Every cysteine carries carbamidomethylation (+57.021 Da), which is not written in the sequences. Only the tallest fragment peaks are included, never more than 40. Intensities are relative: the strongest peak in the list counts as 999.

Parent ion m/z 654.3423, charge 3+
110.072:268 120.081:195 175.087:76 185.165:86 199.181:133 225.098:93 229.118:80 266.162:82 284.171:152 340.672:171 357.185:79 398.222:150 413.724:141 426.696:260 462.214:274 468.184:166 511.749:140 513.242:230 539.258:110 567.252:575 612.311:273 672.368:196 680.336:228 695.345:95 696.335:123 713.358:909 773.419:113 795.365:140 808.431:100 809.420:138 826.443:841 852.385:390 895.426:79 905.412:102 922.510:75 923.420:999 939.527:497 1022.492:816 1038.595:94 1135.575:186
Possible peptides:
1) HSDQVIDGAVILTVDNHK	99%
Modified residues: none | Formula: C84H137N25O29 | Theoretical neutral mass: 1960.0014 Da | Precursor error: +1.9 ppm | Cleavages seen: 13 of 17 | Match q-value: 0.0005 | Species: Burkholderia thailandensis | Observed mass: 1960.005 Da | Residues whose order the peaks leave open: H1-S2, D3-Q4, D15-N16, H17-K18
Peak identities: 110.07 imm H | 225.10 b2 | 229.12 internal ID | 266.16 y2-H2O | 284.17 y2 | 340.67 b6++ | 357.19 y6++ | 413.72 y7++ | 426.70 b8++ | 462.21 b9++ | 468.18 b4 | 511.75 b10++ | 513.24 y4 | 539.26 a5 | 567.25 b5 | 612.31 y5 | 680.34 b6 | 695.35 y6-H2O | 696.34 y6-NH3 | 713.36 y6 | 795.37 b7 | 808.43 y7-H2O | 809.42 y7-NH3 | 826.44 y7 | 852.39 b8 | 895.43 a9 | 905.41 b9-H2O | 923.42 b9 | 939.53 y8 | 1022.49 b10 | 1038.60 y9 | 1135.58 b11

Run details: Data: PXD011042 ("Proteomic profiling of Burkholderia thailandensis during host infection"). The study covers Homo sapiens and Burkholderia thailandensis. Click reaction with biotin-alkyne and streptavidin enrichment; short SDS-PAGE lane cut into 10 bands, in-gel trypsin digestion; nanoLC C18 coupled to Q Exactive, data-dependent top-15, label-free spectral counting. Sample conditions: extract: total lysate (input); fraction: gel band 9. The protease used was trypsin. The instrument in this experiment was Q Exactive.